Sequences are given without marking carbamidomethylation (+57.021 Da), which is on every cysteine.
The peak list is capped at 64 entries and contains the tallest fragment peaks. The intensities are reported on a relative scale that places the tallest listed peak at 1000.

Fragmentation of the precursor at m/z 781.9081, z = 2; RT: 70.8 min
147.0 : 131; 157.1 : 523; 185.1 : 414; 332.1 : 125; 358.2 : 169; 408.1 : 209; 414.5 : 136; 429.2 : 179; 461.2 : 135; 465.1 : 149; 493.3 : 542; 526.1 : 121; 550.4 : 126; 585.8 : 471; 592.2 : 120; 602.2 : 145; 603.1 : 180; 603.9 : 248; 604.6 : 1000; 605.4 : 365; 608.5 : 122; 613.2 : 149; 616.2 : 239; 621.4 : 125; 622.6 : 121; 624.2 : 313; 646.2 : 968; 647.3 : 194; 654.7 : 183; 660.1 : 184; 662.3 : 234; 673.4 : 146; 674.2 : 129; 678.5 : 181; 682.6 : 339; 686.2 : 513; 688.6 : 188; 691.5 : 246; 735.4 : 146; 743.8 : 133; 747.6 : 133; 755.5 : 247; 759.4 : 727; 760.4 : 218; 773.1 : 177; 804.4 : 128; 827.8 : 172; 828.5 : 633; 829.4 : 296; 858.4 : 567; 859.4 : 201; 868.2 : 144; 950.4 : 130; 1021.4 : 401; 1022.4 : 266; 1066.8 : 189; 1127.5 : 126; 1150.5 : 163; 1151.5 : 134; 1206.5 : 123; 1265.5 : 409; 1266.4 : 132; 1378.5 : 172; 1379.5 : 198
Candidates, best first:
1) AILDEYVIGQENAK (prob. 99%)
Modifications: none
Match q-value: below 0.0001
Source protein: ATP-dependent Clp protease ATP-binding subunit ClpX (clpX, D6GU58)
Protein's organism: Filifactor alocis
Precursor neutral mass: 1561.802 Da
Stretches of unproven order: A1-I2, G9-Q10, N12-A13
Ions assigned:
147.0 : 131 (y1); 157.1 : 523 (a2); 185.1 : 414 (b2); 332.1 : 125 (y3); 358.2 : 169 (?); 408.1 : 209 (?); 414.5 : 136 (?); 429.2 : 179 (?); 461.2 : 135 (y4); 465.1 : 149 (?); 493.3 : 542 (?); 526.1 : 121 (?); 550.4 : 126 (?); 585.8 : 471 (?); 592.2 : 120 (?); 602.2 : 145 (?); 603.1 : 180 (?); 603.9 : 248 (?); 604.6 : 1000 (?); 605.4 : 365 (?); 608.5 : 122 (?); 613.2 : 149 (?); 616.2 : 239 (?); 621.4 : 125 (?); 622.6 : 121 (?); 624.2 : 313 (?); 646.2 : 968 (y6); 647.3 : 194 (y6+i); 654.7 : 183 (?); 660.1 : 184 (?); 662.3 : 234 (?); 673.4 : 146 (?); 674.2 : 129 (?); 678.5 : 181 (?); 682.6 : 339 (?); 686.2 : 513 (?); 688.6 : 188 (?); 691.5 : 246 (?); 735.4 : 146 (?); 743.8 : 133 (?); 747.6 : 133 (?); 755.5 : 247 (?); 759.4 : 727 (y7); 760.4 : 218 (y7+i); 773.1 : 177 (parent-H2O^2); 804.4 : 128 (b7); 827.8 : 172 (?); 828.5 : 633 (?); 829.4 : 296 (?); 858.4 : 567 (y8); 859.4 : 201 (y8+i); 868.2 : 144 (?); 950.4 : 130 (?); 1021.4 : 401 (y9); 1022.4 : 266 (y9+i); 1066.8 : 189 (?); 1127.5 : 126 (?); 1150.5 : 163 (y10); 1151.5 : 134 (y10+i); 1206.5 : 123 (?); 1265.5 : 409 (y11); 1266.4 : 132 (y11+i); 1378.5 : 172 (y12); 1379.5 : 198 (?)

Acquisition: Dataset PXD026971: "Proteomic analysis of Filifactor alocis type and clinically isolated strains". Sample species: Filifactor alocis. Experimental condition: material: cells; medium: fastidious anaerobe agar; time: 3 days; extract: tryptic digest (PreOmics iST). Proteins were proteolysed with trypsin. Mass spectrometer: Orbitrap Fusion. Fragmentation method: HCD. Fragment m/z values are accurate only to about 0.5.